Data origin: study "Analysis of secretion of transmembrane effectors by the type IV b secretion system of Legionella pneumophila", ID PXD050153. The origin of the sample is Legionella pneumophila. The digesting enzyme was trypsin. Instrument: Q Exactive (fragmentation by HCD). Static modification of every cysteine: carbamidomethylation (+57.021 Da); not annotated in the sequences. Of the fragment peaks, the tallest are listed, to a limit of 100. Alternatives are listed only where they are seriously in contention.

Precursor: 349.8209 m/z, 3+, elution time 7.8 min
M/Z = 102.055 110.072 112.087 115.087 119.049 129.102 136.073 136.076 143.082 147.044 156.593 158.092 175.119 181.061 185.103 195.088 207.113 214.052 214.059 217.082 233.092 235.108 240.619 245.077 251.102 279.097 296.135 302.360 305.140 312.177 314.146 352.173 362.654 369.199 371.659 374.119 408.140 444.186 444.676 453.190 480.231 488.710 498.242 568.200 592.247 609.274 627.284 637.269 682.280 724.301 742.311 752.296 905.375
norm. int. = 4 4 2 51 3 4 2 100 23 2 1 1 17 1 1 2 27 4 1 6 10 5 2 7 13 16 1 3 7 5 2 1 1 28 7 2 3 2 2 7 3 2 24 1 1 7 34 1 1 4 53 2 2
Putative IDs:
* AAYDEEGHR, secure, 99%
Modifications: none; Monoisotopic mass: 1046.4417 Da; Bonds covered: 8 of 8; Precursor neutral mass: 1046.441 Da; Peptide ends: one end was not made by the enzyme
Ion assignments: 102.06 imm. E, 110.07 imm. H, 112.09 imm. R-NH3, 115.09 a2+, 136.08 imm. Y, 143.08 b2+, 156.59 y2++, 158.09 y1-NH3+, 175.12 y1+, 185.10 y3++, 195.09 internal-GH, 207.11 internal-AY-CO, 217.08 internal-DE-CO, 235.11 internal-AY, 240.62 y4-H2O++, 245.08 internal-DE, 251.10 internal-YD-CO, 279.10 internal-YD, 305.14 y5-H2O++, 312.18 y2+, 314.15 y5++, 352.17 y3-NH3+, 362.65 y6-H2O++, 369.20 y3+, 371.66 y6++, 374.12 internal-DEE, 408.14 internal-YDE, 444.19 y7-H2O++, 444.68 y7-NH3++, 453.19 y7++, 480.23 y4-H2O+, 488.71 y8++, 498.24 y4+, 609.27 y5-H2O+, 627.28 y5+, 724.30 y6-H2O+, 742.31 y6+, 905.38 y7+